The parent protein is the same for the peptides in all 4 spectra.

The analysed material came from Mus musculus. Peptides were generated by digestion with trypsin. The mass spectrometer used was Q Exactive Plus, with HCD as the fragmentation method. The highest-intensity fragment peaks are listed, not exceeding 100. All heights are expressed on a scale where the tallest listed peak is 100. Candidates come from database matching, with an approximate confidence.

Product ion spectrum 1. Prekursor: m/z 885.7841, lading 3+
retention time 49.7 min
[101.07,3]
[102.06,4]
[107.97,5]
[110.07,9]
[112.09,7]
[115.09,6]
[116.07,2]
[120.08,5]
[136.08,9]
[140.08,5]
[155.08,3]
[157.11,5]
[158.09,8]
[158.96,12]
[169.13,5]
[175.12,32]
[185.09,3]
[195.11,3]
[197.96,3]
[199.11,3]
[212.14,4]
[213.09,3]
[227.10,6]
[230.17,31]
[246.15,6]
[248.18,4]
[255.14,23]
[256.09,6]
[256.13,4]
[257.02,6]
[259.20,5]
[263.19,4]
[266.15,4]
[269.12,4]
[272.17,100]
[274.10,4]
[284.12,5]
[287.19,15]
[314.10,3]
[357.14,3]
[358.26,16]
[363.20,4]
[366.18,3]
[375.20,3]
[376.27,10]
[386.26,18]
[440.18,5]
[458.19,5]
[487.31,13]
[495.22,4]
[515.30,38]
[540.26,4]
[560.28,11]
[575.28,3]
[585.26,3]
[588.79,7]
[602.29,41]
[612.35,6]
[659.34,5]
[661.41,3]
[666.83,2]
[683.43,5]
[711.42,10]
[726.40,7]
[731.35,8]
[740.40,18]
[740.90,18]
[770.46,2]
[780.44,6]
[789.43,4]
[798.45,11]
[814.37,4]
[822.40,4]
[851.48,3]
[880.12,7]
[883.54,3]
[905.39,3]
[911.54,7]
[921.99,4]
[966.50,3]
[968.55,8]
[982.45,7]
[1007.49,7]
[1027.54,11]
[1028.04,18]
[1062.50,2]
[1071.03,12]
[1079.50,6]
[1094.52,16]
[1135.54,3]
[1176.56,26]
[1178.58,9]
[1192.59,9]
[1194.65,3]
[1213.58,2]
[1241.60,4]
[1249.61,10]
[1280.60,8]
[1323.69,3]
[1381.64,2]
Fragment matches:
* 175.12 = y1 +R
* 272.17 = y2 +P
* 602.29 = y5 +NSE
* 814.37 = y7 +PD
* 982.45 = y9 +PA
* 1079.50 = y10 +P
* 540.26 = y10++
* 1176.56 = y11 +P
* 588.79 = y11++
* 666.83 = y12++ +R
* 731.35 = y13++ +E
* 1071.03 = y20++
* 1135.54 = y21++ +E
* 287.19 = b1 +(+229.16)-G
* 386.26 = b2 +V
* 515.30 = b3 +E
* 612.35 = b4 +P
* 711.42 = b5 +V
* 798.45 = b6 +S
* 911.54 = b7 +L
* 968.55 = b8 +G
* 1194.65 = b10 +PE
* 1323.69 = b11 +E
* 740.40 = b12++ +R
* 1027.54 = b18++
* 1192.59 = b21++ +NSE
* 157.11 = y1-H2O
* 158.09 = y1-NH3
* 255.14 = y2-NH3
* 585.26 = y5-NH3
* 780.44 = b6-H2O
* 259.20 = a1
* 358.26 = a2
* 487.31 = a3
* 683.43 = a5
* 770.46 = a6
* 883.54 = a7
* 880.12 = parent-NH3+++
* 155.08 = int(GP)
* 185.09 = int(PD-CO)
* 195.11 = int(PP)
* 199.11 = int(EP-CO)
* 213.09 = int(PD)
* 227.10 = int(EP)
* 266.15 = int(PPA)
* 284.12 = int(GPE)
* 363.20 = int(PPPA)
* 495.22 = int(PAPDN)
* 575.28 = int(PPPAPD)
* 102.06 = imm. E
* 112.09 = imm. R-NH3
* 230.17 = intact tag
* 740.90 = b12++ 13C
* 1028.04 = b18++ 13C
Match: (+229.16)-GVEPVSLGPEERPPPAPDNSEPR [very strong, 99%]

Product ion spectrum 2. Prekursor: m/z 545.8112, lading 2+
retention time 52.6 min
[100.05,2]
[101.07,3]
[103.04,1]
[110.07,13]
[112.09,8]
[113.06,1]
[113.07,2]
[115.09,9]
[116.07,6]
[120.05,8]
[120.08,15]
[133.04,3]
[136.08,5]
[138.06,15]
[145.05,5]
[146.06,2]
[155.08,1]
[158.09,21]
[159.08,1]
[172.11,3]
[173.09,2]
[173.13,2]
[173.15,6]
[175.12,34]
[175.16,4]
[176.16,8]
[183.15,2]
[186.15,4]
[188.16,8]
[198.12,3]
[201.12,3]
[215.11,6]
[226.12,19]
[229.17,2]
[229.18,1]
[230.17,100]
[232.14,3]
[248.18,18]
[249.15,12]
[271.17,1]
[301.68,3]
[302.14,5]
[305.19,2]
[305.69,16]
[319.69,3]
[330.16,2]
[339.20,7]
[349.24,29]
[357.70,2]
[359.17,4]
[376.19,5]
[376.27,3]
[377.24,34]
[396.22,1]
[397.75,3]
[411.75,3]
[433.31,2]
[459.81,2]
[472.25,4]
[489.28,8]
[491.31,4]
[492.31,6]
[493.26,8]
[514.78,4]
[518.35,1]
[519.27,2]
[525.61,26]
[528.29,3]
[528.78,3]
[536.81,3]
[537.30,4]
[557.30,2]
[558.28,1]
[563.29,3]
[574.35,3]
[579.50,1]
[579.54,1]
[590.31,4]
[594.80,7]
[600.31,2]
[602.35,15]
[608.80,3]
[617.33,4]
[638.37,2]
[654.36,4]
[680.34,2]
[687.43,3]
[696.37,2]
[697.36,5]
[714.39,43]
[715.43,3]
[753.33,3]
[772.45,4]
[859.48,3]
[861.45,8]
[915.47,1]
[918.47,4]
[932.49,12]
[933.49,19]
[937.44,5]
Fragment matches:
* 175.12 = y1 +R
* 232.14 = y2 +G
* 376.19 = y4 +GS
* 489.28 = y5 +L
* 617.33 = y6 +Q
* 714.39 = y7 +P
* 357.70 = y7++
* 377.24 = b1 +(+229.16)-F
* 602.35 = b3 +PQ
* 715.43 = b4 +L
* 772.45 = b5 +G
* 859.48 = b6 +S
* 158.09 = y1-NH3
* 215.11 = y2-NH3
* 302.14 = y3-NH3
* 359.17 = y4-NH3
* 472.25 = y5-NH3
* 600.31 = y6-NH3
* 696.37 = y7-H2O
* 697.36 = y7-NH3
* 349.24 = a1
* 574.35 = a3
* 687.43 = a4
* 536.81 = parent-H2O++
* 537.30 = parent-NH3++
* 339.20 = int(PQL)
* 396.22 = int(PQLG)
* 101.07 = imm. Q
* 112.09 = imm. R-NH3
* 120.08 = imm. F
* 230.17 = intact tag
Match: (+229.16)-FPQLGSGR [very strong, 99%]

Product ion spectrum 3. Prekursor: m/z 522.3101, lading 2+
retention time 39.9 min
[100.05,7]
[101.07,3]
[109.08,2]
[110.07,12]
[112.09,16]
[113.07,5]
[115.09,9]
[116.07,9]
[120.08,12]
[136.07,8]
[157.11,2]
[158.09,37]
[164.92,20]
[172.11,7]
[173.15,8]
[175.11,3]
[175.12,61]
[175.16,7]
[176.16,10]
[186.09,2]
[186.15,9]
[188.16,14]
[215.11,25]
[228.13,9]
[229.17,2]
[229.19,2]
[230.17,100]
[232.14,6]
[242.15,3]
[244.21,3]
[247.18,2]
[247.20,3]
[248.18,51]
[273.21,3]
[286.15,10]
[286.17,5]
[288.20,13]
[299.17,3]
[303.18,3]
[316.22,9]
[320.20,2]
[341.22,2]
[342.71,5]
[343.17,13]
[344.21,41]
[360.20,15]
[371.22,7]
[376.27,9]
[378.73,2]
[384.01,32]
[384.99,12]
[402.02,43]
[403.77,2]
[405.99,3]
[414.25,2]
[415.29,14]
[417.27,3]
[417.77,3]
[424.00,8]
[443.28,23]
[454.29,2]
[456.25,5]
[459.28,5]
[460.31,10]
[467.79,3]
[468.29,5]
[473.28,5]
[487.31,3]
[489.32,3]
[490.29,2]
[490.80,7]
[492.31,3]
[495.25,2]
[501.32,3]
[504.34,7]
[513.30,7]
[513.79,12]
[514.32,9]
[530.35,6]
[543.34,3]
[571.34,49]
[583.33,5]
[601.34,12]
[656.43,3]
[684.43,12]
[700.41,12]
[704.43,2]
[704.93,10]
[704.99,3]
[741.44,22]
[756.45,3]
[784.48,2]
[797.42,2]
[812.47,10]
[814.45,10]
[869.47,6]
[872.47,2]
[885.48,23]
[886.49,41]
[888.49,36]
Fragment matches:
* 175.12 = y1 +R
* 232.14 = y2 +G
* 303.18 = y3 +A
* 360.20 = y4 +G
* 473.28 = y5 +L
* 601.34 = y6 +Q
* 700.41 = y7 +V
* 344.21 = b1 +(+229.16)-N
* 443.28 = b2 +V
* 571.34 = b3 +Q
* 684.43 = b4 +L
* 741.44 = b5 +G
* 812.47 = b6 +A
* 157.11 = y1-H2O
* 158.09 = y1-NH3
* 215.11 = y2-NH3
* 286.15 = y3-NH3
* 343.17 = y4-NH3
* 456.25 = y5-NH3
* 316.22 = a1
* 415.29 = a2
* 543.34 = a3
* 656.43 = a4
* 784.48 = a6
* 513.30 = parent-H2O++
* 186.09 = int(GAG)
* 242.15 = int(LGA)
* 299.17 = int(QLG)
* 341.22 = int(VQL)
* 101.07 = imm. Q
* 112.09 = imm. R-NH3
* 230.17 = intact tag
Match: (+229.16)-NVQLGAGR [very strong, 99%]

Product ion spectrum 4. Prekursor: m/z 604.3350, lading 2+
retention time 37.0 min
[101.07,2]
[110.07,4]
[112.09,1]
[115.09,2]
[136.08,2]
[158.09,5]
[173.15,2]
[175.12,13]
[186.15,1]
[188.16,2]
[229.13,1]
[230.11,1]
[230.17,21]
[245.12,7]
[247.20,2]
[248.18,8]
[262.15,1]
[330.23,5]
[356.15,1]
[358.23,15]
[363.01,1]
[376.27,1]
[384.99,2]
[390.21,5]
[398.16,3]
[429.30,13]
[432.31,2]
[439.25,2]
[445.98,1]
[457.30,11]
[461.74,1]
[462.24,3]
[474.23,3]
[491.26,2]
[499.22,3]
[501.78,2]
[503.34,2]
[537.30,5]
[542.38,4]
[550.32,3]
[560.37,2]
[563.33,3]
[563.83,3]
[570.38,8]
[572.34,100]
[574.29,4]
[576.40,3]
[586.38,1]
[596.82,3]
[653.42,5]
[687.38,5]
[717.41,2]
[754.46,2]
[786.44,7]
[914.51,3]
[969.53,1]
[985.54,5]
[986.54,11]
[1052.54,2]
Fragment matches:
* 175.12 = y1 +R
* 262.15 = y2 +S
* 390.21 = y3 +Q
* 491.26 = y4 +T
* 358.23 = b1 +(+229.16)-Q
* 457.30 = b2 +V
* 570.38 = b3 +L
* 717.41 = b4 +M(+15.99)
* 158.09 = y1-NH3
* 245.12 = y2-NH3
* 474.23 = y4-NH3
* 574.29 = y5-CH4SO
* 687.38 = y6-CH4SO
* 786.44 = y7-CH4SO
* 653.42 = b4-CH4SO
* 754.46 = b5-CH4SO
* 330.23 = a1
* 429.30 = a2
* 542.38 = a3
* 572.34 = parent-CH4SO++
* 101.07 = imm. Q
* 112.09 = imm. R-NH3
* 230.17 = intact tag
Match: (+229.16)-QVLM(+15.99)TQSR [strong, 95%]

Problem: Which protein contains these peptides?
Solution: Histone-lysine N-methyltransferase 2D (Kmt2d, Q6PDK2).